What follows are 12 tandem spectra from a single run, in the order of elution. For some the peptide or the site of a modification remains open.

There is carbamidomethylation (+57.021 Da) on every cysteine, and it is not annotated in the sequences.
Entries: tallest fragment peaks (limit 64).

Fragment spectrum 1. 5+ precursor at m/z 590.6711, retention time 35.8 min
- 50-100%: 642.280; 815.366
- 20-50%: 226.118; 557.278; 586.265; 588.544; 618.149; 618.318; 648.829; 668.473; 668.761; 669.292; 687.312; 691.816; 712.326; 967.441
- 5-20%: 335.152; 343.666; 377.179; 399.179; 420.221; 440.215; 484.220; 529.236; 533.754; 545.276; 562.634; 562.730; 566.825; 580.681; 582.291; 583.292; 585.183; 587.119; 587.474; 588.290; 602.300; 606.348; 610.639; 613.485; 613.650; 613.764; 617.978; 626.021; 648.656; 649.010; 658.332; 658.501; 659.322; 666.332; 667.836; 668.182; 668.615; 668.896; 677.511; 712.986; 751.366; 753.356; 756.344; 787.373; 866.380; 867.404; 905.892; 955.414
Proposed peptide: RQEDGTQPQVN[Deamidated]GQQVGCVTDGHHASSR
How sure: 75%
Not ruled out: RQEDGTQPQVNGQQ[Deamidated]VGCVTDGHHASSR [15%]; RQEDGTQPQVNGQ[Deamidated]QVGCVTDGHHASSR [5%]
Matched peaks, assuming the first: 226.118: internal-QP, 335.152: b6-H2O^2+, 399.179: b7-H2O^2+, 420.221: y4, 440.215: internal-PQVN[Deamidated], 484.220: y9^2+, 529.236: b4, 533.754: y10^2+, 557.278: y5, 586.265: b5, 613.764: y11^2+, 642.280: y12^2+, 669.292: b6-H2O, 687.312: b6, 691.816: y13^2+, 712.326: y20^3+, 751.366: y7, 787.373: a7, 815.366: b7, 866.380: y8, 905.892: y17^2+, 955.414: y18^2+, 967.441: y9

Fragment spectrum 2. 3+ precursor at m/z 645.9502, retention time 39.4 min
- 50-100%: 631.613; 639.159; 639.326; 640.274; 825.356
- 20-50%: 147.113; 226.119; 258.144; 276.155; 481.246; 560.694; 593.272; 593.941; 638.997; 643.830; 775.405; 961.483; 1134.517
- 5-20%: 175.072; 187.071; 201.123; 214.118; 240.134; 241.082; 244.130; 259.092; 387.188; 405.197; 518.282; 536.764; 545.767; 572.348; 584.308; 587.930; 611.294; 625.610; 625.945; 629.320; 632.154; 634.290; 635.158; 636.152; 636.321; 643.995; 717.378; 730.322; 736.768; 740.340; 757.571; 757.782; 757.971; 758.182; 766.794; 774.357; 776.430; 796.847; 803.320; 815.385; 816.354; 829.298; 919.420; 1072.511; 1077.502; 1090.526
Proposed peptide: [Carbamyl]-DKGDEEEEGEEKLEEK
How sure: 98%
Matched peaks: 147.113: y1, 258.144: y2-H2O, 276.155: y2, 387.188: y3-H2O, 405.197: y3, 481.246: y8^2+, 518.282: y4, 536.764: y9-H2O^2+, 545.767: y9^2+, 593.272: y15^3+, 640.274: parent-NH3^3+, 730.322: y12-H2O^2+, 796.847: y13^2+, 816.354: y14-H2O^2+, 825.356: y14^2+, 961.483: y8, 1072.511: y9-H2O, 1090.526: y9

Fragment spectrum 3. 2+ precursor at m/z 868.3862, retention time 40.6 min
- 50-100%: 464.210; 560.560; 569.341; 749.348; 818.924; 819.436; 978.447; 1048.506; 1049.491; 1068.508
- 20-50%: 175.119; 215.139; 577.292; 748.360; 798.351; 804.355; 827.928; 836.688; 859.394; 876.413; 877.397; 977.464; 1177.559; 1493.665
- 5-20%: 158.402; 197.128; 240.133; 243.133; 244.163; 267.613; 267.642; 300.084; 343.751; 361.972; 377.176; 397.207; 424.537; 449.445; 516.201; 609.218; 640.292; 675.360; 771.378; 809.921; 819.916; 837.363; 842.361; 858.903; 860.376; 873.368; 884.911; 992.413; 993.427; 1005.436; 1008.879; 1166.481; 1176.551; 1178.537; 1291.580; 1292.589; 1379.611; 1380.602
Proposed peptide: EINSDQ[Deamidated]ATQGNISSDR
How sure: 45%
Not ruled out: EIN[Deamidated]SDQATQGNISSDR [25%]; EINSDQATQGN[Deamidated]ISSDR [20%]; EINSDQATQ[Deamidated]GNISSDR [5%]
Matched peaks, assuming the first: 175.119: y1, 215.139: a2, 243.133: b2, 377.176: y3, 464.210: y4, 577.292: y5, 748.360: y7, 842.361: b8-H2O, 859.394: parent-H2O^2+, 860.376: b8, 876.413: y8, 977.464: y9, 1048.506: y10, 1177.559: y11, 1292.589: y12, 1379.611: y13, 1493.665: y14

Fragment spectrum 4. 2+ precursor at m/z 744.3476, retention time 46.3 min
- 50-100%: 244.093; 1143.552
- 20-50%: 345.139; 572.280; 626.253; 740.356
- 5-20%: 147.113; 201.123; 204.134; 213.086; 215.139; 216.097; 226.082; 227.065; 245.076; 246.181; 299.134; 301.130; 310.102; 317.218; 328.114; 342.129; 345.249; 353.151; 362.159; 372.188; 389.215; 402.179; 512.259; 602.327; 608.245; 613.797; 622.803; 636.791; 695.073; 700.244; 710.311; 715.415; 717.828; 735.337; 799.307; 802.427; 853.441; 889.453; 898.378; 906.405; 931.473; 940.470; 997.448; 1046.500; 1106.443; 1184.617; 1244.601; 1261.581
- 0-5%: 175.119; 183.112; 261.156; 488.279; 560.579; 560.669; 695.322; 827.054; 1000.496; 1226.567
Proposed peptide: DQTPDEN[Deamidated]DQVVVK
How sure: 55%
Not ruled out: DQTPDENDQ[Deamidated]VVVK [40%]
Matched peaks, assuming the first: 147.113: y1, 213.086: internal-PD, 216.097: a2, 226.082: b2-H2O, 227.065: b2-NH3, 244.093: b2, 245.076: internal-DE, 246.181: y2, 328.114: b3-NH3, 342.129: internal-PDE, 345.139: b3, 345.249: y3, 572.280: y10^2+, 613.797: y11-H2O^2+, 622.803: y11^2+, 700.244: internal-PDEN[Deamidated]DQ, 735.337: parent-H2O^2+, 802.427: y7, 931.473: y8, 1046.500: y9, 1143.552: y10, 1244.601: y11

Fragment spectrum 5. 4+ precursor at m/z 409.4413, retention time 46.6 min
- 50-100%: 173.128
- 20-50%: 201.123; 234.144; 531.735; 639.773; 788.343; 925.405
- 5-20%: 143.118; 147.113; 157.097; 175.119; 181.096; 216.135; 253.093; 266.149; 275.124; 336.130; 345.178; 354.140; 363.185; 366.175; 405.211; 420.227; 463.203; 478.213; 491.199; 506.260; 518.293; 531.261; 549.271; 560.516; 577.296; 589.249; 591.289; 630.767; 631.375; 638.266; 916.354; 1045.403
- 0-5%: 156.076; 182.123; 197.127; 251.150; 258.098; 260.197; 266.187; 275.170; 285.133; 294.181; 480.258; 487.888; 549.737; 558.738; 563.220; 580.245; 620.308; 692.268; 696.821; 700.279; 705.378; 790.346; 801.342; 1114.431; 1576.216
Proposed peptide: GVSLTN[Deamidated]HHFYDESK
How sure: 99%
Matched peaks: 147.113: y1, 157.097: b2, 216.135: a3, 234.144: y2, 336.130: internal-TN[Deamidated]H-H2O, 345.178: y3-H2O, 354.140: internal-TN[Deamidated]H, 363.185: y3, 463.203: y7^2+, 478.213: y4, 491.199: internal-TN[Deamidated]HH, 531.735: y8^2+, 563.220: internal-HFYD, 580.245: y9-H2O^2+, 589.249: y9^2+, 630.767: y10-H2O^2+, 639.773: y10^2+, 788.343: y6, 925.405: y7

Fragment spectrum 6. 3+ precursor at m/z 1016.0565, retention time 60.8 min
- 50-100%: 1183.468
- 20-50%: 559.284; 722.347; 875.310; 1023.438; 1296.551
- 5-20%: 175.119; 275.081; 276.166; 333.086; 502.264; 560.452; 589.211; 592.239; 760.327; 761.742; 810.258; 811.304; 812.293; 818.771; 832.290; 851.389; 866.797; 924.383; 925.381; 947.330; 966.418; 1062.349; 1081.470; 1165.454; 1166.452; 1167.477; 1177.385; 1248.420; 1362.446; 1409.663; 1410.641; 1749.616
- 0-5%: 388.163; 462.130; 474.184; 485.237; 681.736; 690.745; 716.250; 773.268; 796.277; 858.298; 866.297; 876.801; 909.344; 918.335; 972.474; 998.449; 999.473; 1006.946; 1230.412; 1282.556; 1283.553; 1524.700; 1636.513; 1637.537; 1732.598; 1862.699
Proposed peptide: DKDDDGGEDDDANCNLICGDEYGPETR isolated at M+1
How sure: 90%
Matched peaks: 175.119: y1, 275.081: internal-NC, 276.166: y2, 333.086: internal-CGD, 388.163: internal-CNL, 462.130: internal-CGDE, 474.184: b4, 485.237: y4-NH3, 502.264: y4, 559.284: y5, 589.211: b5, 592.239: y10^2+, 681.736: b13^2+, 722.347: y6, 761.742: b14^2+, 810.258: b15-NH3^2+, 818.771: b15^2+, 832.290: b8, 851.389: y7, 866.297: b16-H2O^2+, 866.797: b16-NH3^2+, 875.310: b16^2+, 947.330: b9, 966.418: y8, 1023.438: y9, 1062.349: b10, 1165.454: y10-H2O, 1166.452: y10-NH3, 1177.385: b11, 1183.468: y10, 1230.412: b12-H2O, 1248.420: b12, 1296.551: y11, 1362.446: b13, 1732.598: b16-NH3, 1749.616: b16, 1862.699: b17

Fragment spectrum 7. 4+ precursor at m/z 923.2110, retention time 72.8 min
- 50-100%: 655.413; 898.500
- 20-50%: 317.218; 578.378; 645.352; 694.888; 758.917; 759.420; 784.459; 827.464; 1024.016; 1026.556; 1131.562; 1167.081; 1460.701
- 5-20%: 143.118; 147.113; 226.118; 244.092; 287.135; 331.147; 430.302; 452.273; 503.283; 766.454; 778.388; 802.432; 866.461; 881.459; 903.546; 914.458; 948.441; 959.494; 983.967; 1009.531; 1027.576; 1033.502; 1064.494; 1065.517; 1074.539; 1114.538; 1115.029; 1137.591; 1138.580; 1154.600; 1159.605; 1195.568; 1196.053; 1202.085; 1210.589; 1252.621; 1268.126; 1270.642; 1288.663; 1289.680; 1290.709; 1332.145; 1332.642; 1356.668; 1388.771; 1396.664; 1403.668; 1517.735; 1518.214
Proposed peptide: RKPPVPLDWAEVQSQGEETNASDQQNEPQLGLK isolated at M+1
How sure: 90%
Matched peaks: 147.113: y1, 226.118: internal-PQ, 244.092: internal-DQ, 317.218: y3, 430.302: y4, 452.273: b8^2+, 578.378: b5, 645.352: b11^2+, 655.413: y6, 694.888: b12^2+, 758.917: b13^2+, 759.420: b13^2+ isotope, 778.388: b21^3+, 784.459: y7, 802.432: b14^2+, 866.461: b15^2+, 898.500: y8, 903.546: b8, 959.494: b17^2+, 1009.531: y9-NH3, 1024.016: b18^2+, 1026.556: y9, 1074.539: b19^2+, 1131.562: b20^2+, 1137.591: y10-NH3, 1167.081: b21^2+, 1202.085: b22-NH3^2+, 1210.589: b22^2+, 1252.621: y11-NH3, 1332.145: b24^2+, 1332.642: b24^2+ isotope, 1356.668: y12, 1388.771: b12
Probably co-isolated: ATNVGDEGGFAPNILENK, charge 2, m/z 923.45; its peaks: 287.135: b3, 503.283: y4, 827.464: y7, 1159.605: y11, 1460.701: y14

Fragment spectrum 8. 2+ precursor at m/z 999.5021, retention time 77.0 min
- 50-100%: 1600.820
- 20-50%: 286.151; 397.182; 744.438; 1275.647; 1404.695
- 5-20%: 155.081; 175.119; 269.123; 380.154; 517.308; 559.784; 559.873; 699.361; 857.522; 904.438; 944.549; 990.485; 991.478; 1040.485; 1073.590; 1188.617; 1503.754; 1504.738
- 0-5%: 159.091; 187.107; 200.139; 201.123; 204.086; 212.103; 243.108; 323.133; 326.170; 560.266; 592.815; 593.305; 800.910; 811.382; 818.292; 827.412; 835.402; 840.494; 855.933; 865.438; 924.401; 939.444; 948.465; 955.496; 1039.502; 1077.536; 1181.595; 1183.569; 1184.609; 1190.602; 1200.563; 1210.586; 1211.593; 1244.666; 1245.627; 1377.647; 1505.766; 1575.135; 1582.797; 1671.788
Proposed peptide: GPNQPVESDESLGGLSAALR isolated at M+1
How sure: 90%
Matched peaks: 155.081: b2, 175.119: y1, 201.123: internal-SL, 212.103: internal-PN, 243.108: internal-NQ, 269.123: b3, 326.170: internal-PVE, 380.154: b4-NH3, 397.182: b4, 517.308: y5, 593.305: b6, 744.438: y8, 800.910: y16^2+, 840.494: y9-NH3, 855.933: y17-H2O^2+, 857.522: y9, 924.401: b9, 944.549: y10, 990.485: parent-NH3^2+, 1073.590: y11, 1188.617: y12, 1275.647: y13, 1404.695: y14, 1503.754: y15, 1582.797: y16-H2O, 1600.820: y16

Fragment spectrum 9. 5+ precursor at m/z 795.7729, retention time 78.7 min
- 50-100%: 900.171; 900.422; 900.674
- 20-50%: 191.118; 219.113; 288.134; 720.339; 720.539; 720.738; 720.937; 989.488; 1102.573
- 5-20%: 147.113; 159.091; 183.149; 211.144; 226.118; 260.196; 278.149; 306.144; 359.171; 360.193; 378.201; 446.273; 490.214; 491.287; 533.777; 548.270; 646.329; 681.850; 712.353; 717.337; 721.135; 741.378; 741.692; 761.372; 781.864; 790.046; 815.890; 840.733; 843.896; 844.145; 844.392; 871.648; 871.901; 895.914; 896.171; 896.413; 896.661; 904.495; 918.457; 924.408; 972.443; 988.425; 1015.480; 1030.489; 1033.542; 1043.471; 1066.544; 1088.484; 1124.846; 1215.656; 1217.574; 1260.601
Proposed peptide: AFSAPQNSESQAHVSGGGDDSSRPTVWYHETLEWLK isolated at M+1
How sure: 55%
Not ruled out: none of these [45%]
Matched peaks: 147.113: y1, 159.091: imm. W, 191.118: a2, 219.113: b2, 260.196: y2, 278.149: a3, 288.134: b3-H2O, 306.144: b3, 359.171: b4-H2O, 446.273: y3, 840.733: y22^3+, 1124.846: y30^3+, 1260.601: y22^2+

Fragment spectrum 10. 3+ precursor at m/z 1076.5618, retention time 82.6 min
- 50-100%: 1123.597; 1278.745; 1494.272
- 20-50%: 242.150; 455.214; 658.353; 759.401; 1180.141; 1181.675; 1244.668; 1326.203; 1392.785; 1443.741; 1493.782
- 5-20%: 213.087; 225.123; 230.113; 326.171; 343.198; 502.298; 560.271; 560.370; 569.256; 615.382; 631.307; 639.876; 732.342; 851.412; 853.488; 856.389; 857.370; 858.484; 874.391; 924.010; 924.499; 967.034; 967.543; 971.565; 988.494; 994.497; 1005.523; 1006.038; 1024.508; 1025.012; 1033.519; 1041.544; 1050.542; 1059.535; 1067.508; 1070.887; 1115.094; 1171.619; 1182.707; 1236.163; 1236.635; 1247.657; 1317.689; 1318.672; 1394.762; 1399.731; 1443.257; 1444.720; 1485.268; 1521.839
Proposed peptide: IQTSFYELPTDSHASLRDSLLTHIQNLK
How sure: 90%
Matched peaks: 225.123: b2-NH3, 242.150: b2, 326.171: b3-NH3, 343.198: b3, 502.298: y4, 560.271: b5-NH3, 615.382: y5, 853.488: y7, 967.034: y17^2+, 967.543: y17^2+ isotope, 1070.887: parent-NH3^3+, 1115.094: y20-NH3^2+, 1123.597: y20^2+, 1171.619: y21-NH3^2+, 1180.141: y21^2+, 1244.668: y22^2+, 1317.689: y23-NH3^2+, 1326.203: y23^2+, 1399.731: y24^2+, 1485.268: y26-NH3^2+

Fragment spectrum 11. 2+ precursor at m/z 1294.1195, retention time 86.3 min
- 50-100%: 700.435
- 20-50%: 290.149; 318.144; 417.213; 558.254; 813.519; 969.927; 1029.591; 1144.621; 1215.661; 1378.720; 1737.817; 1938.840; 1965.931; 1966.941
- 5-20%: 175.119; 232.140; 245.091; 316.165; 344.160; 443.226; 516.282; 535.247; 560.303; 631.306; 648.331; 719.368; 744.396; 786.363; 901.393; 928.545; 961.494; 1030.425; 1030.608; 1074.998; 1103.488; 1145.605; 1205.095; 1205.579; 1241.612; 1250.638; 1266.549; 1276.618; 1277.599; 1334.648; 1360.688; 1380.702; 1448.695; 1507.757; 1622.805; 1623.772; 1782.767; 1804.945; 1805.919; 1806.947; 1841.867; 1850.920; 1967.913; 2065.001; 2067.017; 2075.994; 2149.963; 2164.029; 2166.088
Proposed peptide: [Acetyl]-M[Oxidation]AYVVDLDDEYADTDIPTTLIR
How sure: 90%
Matched peaks: 175.119: y1, 700.435: y6, 813.519: y7, 928.545: y8, 1029.591: y9, 1144.621: y10, 1215.661: y11, 1378.720: y12, 1507.757: y13, 1622.805: y14, 1737.817: y15, 1965.931: y17, 1966.941: y17 isotope, 2065.001: y18

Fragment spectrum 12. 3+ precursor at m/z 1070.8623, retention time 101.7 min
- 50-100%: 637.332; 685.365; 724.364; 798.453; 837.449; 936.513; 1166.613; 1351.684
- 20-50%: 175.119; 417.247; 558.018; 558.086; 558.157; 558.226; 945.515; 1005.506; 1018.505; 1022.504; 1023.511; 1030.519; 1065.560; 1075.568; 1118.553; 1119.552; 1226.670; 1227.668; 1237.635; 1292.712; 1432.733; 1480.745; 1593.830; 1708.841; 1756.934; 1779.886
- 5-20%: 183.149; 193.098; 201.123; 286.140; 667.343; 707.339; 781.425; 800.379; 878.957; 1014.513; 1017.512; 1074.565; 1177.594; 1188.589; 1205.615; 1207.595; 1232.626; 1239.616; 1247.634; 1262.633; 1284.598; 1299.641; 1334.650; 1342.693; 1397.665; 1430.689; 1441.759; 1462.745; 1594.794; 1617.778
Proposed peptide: KNNQSIIFENNQADLENATEVLSGYLER isolated at M+1
How sure: 90%
Matched peaks: 175.119: y1, 201.123: internal-SI, 417.247: y3, 637.332: y5, 667.343: b6-H2O, 685.365: b6, 707.339: y6-NH3, 724.364: y6, 781.425: b7-NH3, 798.453: b7, 800.379: b14-NH3^2+, 837.449: y7, 936.513: y8, 945.515: b8, 1022.504: b18^2+, 1065.560: y9, 1074.565: b9, 1075.568: b9 isotope, 1166.613: y10, 1188.589: b10, 1237.635: y11, 1334.650: y12-NH3, 1351.684: y12, 1430.689: b12, 1462.745: y13-H2O, 1480.745: y13, 1593.830: y14, 1708.841: y15, 1779.886: y16

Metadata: The analysed material came from Homo sapiens. Conditions of this sample: strain: NB4; material: cells; medium: RPMI-1640; method: label-free nanoLC-MS/MS, Q Exactive, Top10 HCD. Protease: trypsin. The technique used to fragment the peptides was HCD.